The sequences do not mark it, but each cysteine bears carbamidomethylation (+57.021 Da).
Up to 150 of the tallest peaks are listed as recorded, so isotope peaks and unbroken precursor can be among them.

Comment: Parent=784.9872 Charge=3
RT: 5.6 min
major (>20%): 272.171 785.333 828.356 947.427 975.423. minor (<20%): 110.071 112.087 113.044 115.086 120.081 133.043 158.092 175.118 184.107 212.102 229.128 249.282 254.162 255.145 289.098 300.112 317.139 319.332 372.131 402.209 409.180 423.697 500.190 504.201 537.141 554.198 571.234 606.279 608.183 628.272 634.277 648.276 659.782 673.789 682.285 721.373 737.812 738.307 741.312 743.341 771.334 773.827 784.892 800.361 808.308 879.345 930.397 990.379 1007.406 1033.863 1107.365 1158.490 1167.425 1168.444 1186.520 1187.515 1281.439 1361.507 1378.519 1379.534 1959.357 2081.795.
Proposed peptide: CRPGYHGFPNCQACTCDPR [99%]
PTMs: only the fixed ones; Elemental formula: C95H141N33O30S4; Theoretical neutral mass: 2351.9405 Da; Bonds covered: 12 of 18; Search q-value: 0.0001; Residues whose order the peaks leave open: C1-R2, P3-Y5, P9-N10, T15-D17
Fragment annotation: 110.071: immonium H, 112.087: immonium R-17, 120.081: immonium F, 133.043: a1, 158.092: y1-17, 175.118: y1, 184.107: PN-28 internal, 212.102: PN internal, 254.162: y2-18, 255.145: y2-17, 272.171: y2, 289.098: CQ internal, 300.112: b2-17, 317.139: b2, 372.131: PNC internal, 500.190: PNCQ internal, 504.201: y8^2, 537.141: CTCD internal, 606.279: a5, 634.277: b5, 648.276: y5, 737.812: b12^2, 738.307: b12^2 isotope, 743.341: a6, 771.334: b6, 800.361: a7, 808.308: y6, 828.356: b7, 879.345: y7, 947.427: a8, 975.423: b8, 990.379: y8-17, 1007.406: y8, 1167.425: y9, 1186.520: b10, 1187.515: b10 isotope, 1361.507: y11-17, 1378.519: y11, 1379.534: y11 isotope, 2081.795: b17

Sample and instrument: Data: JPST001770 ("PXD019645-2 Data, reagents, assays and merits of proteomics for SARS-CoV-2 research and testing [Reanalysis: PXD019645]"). Proteins were digested with trypsin. What were the spectra measured on? Orbitrap Fusion Lumos.